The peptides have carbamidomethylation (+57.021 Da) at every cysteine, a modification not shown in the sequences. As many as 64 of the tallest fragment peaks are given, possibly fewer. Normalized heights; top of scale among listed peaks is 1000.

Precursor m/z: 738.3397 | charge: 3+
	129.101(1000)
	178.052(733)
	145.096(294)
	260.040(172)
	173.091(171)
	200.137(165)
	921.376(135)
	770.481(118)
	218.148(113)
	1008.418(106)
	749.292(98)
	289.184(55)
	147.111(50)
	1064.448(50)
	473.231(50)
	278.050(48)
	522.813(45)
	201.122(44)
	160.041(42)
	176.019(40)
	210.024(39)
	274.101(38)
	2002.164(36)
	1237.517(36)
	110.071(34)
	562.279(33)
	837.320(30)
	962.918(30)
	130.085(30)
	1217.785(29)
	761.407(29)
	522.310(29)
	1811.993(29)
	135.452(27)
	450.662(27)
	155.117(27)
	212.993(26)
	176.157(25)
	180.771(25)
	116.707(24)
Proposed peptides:
- TASSDRSTDSLDESAKASDAKA [0.90]
PTMs: none
Intensity explained: 31%
Cleavages seen: 7 of 21
From protein: Glycosyl transferase (SCO1423, Q9RKY2)
Residues: 281-302
Measured neutral mass: 2211.997 Da
Peaks accounted for: 218.148 (y2), 289.184 (y3), 145.096 (y3 2+), 562.279 (y6), 761.407 (y8), 173.091 (b2), 921.376 (b9), 1008.418 (b10), 962.918 (b19 2+), 200.137 (y2-H2O), 201.122 (y2-NH3), 473.231 (y5-H2O), 274.101 (int ASD)

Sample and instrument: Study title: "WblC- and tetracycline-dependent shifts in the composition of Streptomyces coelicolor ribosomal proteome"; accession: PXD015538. The sample comes from Streptomyces coelicolor A3(2). Conditions of this sample: strain: A3(2); material: 70S ribosome fraction; genotype: wblC deletion mutant; treatment: tetracycline; dose: 0.25 µg/ml; time: 2 h. Peptides were produced with trypsin as the protease. MS/MS on Q Exactive, fragmentation by HCD.